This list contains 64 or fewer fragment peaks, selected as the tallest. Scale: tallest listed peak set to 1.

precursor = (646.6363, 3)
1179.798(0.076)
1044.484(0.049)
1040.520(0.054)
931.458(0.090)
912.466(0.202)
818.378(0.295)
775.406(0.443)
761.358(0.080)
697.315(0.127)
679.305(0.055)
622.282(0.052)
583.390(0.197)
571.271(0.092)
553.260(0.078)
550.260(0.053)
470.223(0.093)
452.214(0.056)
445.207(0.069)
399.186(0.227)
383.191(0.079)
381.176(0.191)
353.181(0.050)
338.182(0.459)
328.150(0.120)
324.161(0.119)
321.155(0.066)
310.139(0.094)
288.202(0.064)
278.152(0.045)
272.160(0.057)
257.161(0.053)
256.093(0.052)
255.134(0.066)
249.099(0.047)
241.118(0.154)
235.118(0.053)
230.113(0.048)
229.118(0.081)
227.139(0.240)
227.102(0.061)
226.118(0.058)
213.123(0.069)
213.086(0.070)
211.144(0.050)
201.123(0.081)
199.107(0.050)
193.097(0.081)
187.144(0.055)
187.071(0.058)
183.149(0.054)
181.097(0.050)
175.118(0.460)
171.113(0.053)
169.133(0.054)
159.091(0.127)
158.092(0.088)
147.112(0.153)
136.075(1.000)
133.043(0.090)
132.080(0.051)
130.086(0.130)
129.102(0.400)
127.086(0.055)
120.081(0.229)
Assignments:
175.118,y1+
338.182,y2+
550.260,y4+
324.161,y5++
761.358,y6+
818.378,y7+
931.458,y8+
241.118,b2+
328.150,b3+
399.186,b4+
470.223,b5+
571.271,b6+
158.092,y1-NH3+
321.155,y2-NH3+
310.139,b3-H2O+
452.214,b5-H2O+
553.260,b6-H2O+
697.315,b8-H2O+
213.123,a2+
171.113,internal IG
213.086,internal PD
230.113,internal SAA
136.075,imm(Y)
Peptide: (+26.02)-VDSAATSGYEIGNPPDYR [0.85]
PTMs: an acetaldehyde adduct on the N-terminus | Organism: Homo sapiens

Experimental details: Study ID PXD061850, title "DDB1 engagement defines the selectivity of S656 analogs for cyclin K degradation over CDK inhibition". Sample source (organism): Homo sapiens. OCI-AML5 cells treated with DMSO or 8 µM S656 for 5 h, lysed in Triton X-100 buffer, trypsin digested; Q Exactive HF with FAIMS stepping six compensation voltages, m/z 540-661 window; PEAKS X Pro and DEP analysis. Sample conditions: strain: OCI-AML5; material: cells. Digestion enzyme: trypsin. Mass spectrometer Q Exactive HF, fragmentation HCD.